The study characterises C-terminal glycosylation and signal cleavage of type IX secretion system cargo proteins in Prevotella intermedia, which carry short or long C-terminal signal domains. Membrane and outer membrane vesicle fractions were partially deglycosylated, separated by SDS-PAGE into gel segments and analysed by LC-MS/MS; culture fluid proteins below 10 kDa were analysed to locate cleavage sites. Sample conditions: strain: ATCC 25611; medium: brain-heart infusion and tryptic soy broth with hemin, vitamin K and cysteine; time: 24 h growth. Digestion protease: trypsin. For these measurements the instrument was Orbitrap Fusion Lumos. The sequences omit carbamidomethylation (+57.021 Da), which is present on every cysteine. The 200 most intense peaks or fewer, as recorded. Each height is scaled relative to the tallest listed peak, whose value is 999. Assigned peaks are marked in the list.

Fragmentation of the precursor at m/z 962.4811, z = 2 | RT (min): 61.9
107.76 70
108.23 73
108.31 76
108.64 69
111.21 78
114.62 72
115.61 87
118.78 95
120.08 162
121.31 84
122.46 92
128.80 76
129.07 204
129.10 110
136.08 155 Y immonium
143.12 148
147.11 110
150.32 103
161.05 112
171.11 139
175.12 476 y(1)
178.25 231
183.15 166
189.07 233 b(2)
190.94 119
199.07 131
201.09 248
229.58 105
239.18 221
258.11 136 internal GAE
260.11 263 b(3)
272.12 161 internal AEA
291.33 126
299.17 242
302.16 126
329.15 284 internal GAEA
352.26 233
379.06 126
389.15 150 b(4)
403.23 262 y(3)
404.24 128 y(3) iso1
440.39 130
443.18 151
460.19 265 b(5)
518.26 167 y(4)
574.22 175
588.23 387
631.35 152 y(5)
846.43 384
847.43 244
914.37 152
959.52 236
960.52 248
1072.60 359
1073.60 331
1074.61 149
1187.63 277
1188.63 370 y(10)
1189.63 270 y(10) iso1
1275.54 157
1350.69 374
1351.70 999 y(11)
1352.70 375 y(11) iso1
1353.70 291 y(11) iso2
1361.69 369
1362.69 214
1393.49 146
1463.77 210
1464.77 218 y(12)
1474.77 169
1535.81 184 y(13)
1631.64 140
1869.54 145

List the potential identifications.
  MGAEAIYDLLTDIDLDR, probability 90%

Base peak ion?
For m/z 1351.70, the assignment is y(11): the last 11 residues (YDLLTDIDLDR), charge 1+.

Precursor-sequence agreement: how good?
Theory gives m/z 962.4720; the error is then +9.4 ppm.

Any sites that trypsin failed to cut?
No site was missed.